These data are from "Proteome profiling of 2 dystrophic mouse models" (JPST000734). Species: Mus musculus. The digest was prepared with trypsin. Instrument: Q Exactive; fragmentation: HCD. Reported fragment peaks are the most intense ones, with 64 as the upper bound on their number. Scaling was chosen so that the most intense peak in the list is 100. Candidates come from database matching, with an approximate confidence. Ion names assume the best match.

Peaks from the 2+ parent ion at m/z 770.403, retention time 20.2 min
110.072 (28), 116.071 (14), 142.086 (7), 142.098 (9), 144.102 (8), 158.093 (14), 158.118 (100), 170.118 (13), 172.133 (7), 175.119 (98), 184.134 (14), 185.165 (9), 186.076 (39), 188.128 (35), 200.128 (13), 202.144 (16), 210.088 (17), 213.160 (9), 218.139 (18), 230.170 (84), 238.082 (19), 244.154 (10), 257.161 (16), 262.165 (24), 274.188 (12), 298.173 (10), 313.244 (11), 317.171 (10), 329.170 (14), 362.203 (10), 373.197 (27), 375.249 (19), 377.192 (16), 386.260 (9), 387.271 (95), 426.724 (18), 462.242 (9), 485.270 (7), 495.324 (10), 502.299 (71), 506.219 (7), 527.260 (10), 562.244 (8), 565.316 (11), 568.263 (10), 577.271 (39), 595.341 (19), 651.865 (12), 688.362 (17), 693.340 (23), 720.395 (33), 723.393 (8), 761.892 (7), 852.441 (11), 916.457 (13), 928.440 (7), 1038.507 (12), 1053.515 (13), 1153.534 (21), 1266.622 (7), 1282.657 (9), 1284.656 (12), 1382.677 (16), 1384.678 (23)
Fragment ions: 175.119 [y1+ +R]; 274.188 [y2+ +V]; 387.271 [y3+ +I]; 502.299 [y4+ +D]; 688.362 [y6+ +AD]; 595.341 [b2+ +(tmt)-HK(succ)]; 723.393 [b3+ +Q]; 852.441 [b4+ +E]; 462.242 [b5++ +A]; 1038.507 [b6+ +D]; 1153.534 [b7+ +D]; 577.271 [b7++]; 1266.622 [b8+ +I]; 158.093 [y1-NH3+]; 257.161 [y2-NH3+]; 485.270 [y4-NH3+]; 928.440 [y8-NH3+]; 568.263 [b7-H2O++]; 761.892 [p-NH3++]; 110.072 [imm(H)]; 230.170 [whole tag]
Best match: (tmt)-HK(succ)QEADDIVR
Match probability: 90%
Modifications: a TMT 6/10/11-plex tag on the N-terminus and succinylation on K2
Molecular formula: C62[13C]4H107N18[15N]O23
Calculated monoisotopic mass: 1538.7892 Da
Backbone bonds with an ion: 8 of 9
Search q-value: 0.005
Source protein: Laminin subunit gamma-1 (Lamc1, P02468)
Location: 1188-1197
Measured neutral mass: 1538.791 Da